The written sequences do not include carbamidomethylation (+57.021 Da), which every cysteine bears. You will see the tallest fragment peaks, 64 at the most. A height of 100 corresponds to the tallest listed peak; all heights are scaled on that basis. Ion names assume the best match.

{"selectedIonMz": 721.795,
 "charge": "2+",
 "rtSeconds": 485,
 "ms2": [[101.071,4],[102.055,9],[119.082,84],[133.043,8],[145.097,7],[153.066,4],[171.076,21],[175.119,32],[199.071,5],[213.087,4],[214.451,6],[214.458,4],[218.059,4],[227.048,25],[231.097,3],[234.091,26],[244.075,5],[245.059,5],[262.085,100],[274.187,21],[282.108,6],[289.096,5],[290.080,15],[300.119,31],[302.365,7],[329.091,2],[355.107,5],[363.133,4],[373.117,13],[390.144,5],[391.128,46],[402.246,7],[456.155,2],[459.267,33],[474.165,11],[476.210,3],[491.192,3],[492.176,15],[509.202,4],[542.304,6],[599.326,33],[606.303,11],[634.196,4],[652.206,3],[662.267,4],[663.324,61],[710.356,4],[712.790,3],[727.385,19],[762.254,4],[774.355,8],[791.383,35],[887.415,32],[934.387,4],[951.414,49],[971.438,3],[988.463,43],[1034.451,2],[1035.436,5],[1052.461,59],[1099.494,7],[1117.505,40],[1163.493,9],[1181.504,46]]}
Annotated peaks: y1 +R 175.119, y2 +V 274.187, y3 +Q 402.246, y4 +G 459.267, y5 +M[+15.9949] 606.303, y6 +G 663.324, y7 +Q 791.383, y8 +C 951.414, y8++ 476.210, y9 +T 1052.461, y10 +E 1181.504, b2 +TC 262.085, b3 +E 391.128, b4 +T 492.176, b5 +C 652.206, y5-CH4SO 542.304, y6-CH4SO 599.326, y7-CH4SO 727.385, y7-NH3 774.355, y8-CH4SO 887.415, y8-NH3 934.387, y9-CH4SO 988.463, y9-H2O 1034.451, y9-NH3 1035.436, y10-CH4SO 1117.505, y10-H2O 1163.493, y11-H2O++ 662.267, b2-H2O 244.075, b3-H2O 373.117, b4-H2O 474.165, b5-H2O 634.196, b6-H2O 762.254, a2 234.091, a3 363.133, parent-H2O++ 712.790, internal ET-H2O 213.087, internal ET 231.097, internal CQ 289.096, internal CE 290.080, internal TCQ 390.144, imm(Q) 101.071, imm(E) 102.055, imm(C(cam)) 133.043
Call: TCETCQGM[+15.9949]GQVR
Confidence: confident, 99%
Mods: oxidation on M8
Formula: C53H91N19O22S3
Calculated mass: 1441.5748 Da
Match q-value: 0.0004
Taxon: Legionella pneumophila
Residues whose order the peaks leave open: T1-C2

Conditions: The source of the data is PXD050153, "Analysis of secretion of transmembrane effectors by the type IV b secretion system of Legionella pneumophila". Species of origin: Legionella pneumophila. The proteins underwent trypsin digestion. The mass spectrometer used was Q Exactive, with HCD as the fragmentation method.